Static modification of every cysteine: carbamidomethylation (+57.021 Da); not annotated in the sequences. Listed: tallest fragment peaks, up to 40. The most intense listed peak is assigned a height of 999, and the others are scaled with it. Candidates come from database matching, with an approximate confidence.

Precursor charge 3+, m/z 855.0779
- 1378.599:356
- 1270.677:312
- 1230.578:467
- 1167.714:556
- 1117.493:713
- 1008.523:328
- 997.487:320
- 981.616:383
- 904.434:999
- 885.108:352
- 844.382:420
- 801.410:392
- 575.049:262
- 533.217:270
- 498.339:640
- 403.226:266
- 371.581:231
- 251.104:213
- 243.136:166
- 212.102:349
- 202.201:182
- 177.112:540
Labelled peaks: 844.38: y7+, 1117.49: y9+ +CI, 1230.58: y10+ +L, 904.43: y15++, 997.49: y17++ +SV, 212.10: b2+ +NP
Ranked matches:
1. NPTWASVPYGIFLCIDCSAVHR (prob. 0.90)
Molecular formula: C115H171N31O32S2; Theoretical neutral mass: 2562.2148 Da; Precursor error: -1.1 ppm; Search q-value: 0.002; Observed mass: 2562.212 Da; Order not fixed by the main ion series: N1-P2, T3-A5, S6-V7, P8-F12, C14-I15, D16-R22

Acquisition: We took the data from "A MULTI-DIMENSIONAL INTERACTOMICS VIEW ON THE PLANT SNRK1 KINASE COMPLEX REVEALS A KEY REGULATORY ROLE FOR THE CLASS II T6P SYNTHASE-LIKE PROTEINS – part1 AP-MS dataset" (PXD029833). Taxonomy: Arabidopsis thaliana. Peptides were generated by digestion with trypsin.